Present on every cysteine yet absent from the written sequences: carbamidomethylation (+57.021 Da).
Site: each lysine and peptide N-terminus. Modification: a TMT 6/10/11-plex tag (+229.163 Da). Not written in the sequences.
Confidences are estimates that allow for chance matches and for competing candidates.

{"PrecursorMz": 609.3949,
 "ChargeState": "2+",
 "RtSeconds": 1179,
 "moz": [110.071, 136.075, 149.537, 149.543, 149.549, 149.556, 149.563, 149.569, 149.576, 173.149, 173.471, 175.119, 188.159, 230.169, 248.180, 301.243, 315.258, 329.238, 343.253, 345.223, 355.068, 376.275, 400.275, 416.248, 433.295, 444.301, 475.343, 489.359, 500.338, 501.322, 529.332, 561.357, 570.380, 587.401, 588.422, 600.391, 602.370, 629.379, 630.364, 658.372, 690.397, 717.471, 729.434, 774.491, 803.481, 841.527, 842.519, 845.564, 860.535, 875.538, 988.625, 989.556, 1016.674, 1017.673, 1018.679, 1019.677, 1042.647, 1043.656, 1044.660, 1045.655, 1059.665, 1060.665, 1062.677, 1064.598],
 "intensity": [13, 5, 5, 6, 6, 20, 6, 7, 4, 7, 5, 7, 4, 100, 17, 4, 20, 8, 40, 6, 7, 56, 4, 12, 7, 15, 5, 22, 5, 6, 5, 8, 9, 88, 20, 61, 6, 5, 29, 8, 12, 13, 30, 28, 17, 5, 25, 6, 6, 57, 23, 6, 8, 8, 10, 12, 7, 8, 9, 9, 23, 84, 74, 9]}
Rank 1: LTGEVIK (high, 99%)
Mods: only the fixed ones
Share of listed intensity explained: 46%
Bond coverage: 6 of 6
Source protein: Ribosome assembly protein 1 (CTHT_0026940, G0S6U8)
Precursor neutral mass: 1216.775 Da
Residues the ladder does not order: none
Peaks accounted for:
376.275,y1 +K
489.359,y2 +I
588.422,y3 +V
717.471,y4 +E
774.491,y5 +G
875.538,y6 +T
343.253,b1 +L
444.301,b2 +T
501.322,b3 +G
630.364,b4 +E
729.434,b5 +V
842.519,b6 +I
315.258,a1
602.370,a4
600.391,p-H2O^2
230.169,tag ion

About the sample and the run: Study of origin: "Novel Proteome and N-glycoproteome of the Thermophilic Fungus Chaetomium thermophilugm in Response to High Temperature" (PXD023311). The specimen is from Thermochaetoides thermophila. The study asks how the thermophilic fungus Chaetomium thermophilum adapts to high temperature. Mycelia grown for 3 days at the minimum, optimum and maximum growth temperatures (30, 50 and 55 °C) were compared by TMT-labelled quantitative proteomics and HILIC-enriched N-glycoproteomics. The sample: strain: CGMCC 3.17990; material: mycelium; medium: CCM medium; time: 3 days growth; temperature: 30, 50 and 55 °C mixed in one TMT set; fraction: 7. Cleaved with trypsin. Spectra were recorded on Q Exactive Plus using HCD fragmentation.